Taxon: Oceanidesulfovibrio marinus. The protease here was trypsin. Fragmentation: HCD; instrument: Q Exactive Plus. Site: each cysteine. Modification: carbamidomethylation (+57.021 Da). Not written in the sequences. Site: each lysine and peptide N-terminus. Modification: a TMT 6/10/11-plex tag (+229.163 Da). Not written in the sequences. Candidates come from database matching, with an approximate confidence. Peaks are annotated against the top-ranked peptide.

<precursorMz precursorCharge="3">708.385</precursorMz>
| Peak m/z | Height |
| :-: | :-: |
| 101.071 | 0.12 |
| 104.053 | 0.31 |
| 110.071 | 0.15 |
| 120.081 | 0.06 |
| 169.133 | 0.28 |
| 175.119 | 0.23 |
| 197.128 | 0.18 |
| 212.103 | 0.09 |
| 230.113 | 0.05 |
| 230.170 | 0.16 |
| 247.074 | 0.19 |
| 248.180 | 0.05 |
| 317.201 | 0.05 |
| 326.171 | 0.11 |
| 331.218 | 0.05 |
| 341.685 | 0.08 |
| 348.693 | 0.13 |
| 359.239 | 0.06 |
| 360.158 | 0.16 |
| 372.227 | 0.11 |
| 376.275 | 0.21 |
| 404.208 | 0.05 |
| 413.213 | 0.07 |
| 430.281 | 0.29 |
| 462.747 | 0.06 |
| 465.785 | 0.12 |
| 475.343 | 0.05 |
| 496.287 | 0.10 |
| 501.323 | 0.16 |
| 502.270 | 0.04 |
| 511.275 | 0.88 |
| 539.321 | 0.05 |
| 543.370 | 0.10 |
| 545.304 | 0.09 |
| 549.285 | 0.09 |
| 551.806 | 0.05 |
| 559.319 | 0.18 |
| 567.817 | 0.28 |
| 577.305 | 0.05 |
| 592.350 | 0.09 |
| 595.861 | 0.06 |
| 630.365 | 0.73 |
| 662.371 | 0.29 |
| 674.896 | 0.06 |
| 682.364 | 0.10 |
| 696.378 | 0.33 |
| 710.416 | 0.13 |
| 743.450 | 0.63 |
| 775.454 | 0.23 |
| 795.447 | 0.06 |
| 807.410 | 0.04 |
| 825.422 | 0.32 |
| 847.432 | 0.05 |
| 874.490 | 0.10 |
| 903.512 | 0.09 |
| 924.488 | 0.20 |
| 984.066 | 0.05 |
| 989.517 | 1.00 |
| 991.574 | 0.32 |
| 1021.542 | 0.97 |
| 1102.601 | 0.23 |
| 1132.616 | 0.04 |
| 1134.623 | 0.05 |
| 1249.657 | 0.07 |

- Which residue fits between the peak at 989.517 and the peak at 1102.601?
  Peak-to-peak difference 113.084; matches leucine or isoleucine (L/I), residue mass 113.084.

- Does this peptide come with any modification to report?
  No, nothing to report.

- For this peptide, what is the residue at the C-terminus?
  Arginine, symbol R.

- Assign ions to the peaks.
  175.119: y1
359.239: y3
559.319: y5
696.378: y6
348.693: y6^2
825.422: y7
413.213: y7^2
924.488: y8
462.747: y8^2
1021.542: y9
511.275: y9^2
1134.623: y10
567.817: y10^2
1249.657: y11
331.218: b1
501.323: b3
630.365: b4
743.450: b5
874.490: b6
989.517: b7
1102.601: b8
847.432: b13^2
807.410: y7-H2O
404.208: y7-H2O^2
502.270: y9-H2O^2
169.133: internal-PV-CO
197.128: internal-PV
247.074: internal-MD
326.171: internal-DLP
360.158: internal-LMD
104.053: imm M
110.071: imm H
230.170: whole tag

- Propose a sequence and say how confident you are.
  1. TVAELMDLPVEHEAALR (99%)
Probable co-eluting peptide: FGDLLQTQPVIHGLAER/3 at m/z 708.40, with y5 545.304, b3 549.285, b4 662.371, y6 682.364, b5 775.454, y7 795.447, b6 903.512, y9 991.574, b8 1132.616